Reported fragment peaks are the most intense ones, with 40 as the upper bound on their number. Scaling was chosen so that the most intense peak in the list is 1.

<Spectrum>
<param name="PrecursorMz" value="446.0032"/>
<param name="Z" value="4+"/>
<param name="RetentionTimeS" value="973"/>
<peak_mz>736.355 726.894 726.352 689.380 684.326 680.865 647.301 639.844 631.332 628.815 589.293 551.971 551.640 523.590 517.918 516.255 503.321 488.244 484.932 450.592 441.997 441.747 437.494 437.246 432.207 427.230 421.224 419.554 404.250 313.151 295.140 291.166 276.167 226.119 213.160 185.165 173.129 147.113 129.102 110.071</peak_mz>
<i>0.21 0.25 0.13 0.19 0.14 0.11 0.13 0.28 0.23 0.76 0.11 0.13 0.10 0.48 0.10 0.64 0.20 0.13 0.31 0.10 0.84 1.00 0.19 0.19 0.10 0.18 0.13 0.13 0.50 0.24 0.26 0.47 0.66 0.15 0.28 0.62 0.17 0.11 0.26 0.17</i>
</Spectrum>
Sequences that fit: {"KSLPVHNKTSGEVLGSK": "almost certain"}
Mods: none | Precursor mass error: -0.3 ppm | Matched intensity: 46% | Cleavages seen: 8 of 16 | Observed mass: 1779.984 Da | Residues whose order the peaks leave open: S2-L3, P4-V5, H6-S10, G11-E12, G15-S16
Peaks accounted for: 147.113 [y(1)], 291.166 [y(3)], 404.250 [y(4)], 503.321 [y(5)], 689.380 [y(7)], 419.554 [y(12)(3+)], 726.894 [y(14)(2+)], 484.932 [y(14)(3+)], 551.640 [y(16)(3+)], 639.844 [b(12)(2+)], 129.102 [y(1)-18], 631.332 [b(12)-17(2+)], 680.865 [b(13)-17(2+)], 441.747 [precursor-17(4+)], 110.071 [H immonium], 441.997 [precursor-17(4+)+i], 551.971 [y(16)(3+)+i]

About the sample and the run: Conditions of this sample: run type: standard. Fragmented by HCD. Origin: chemical peptide synthesis.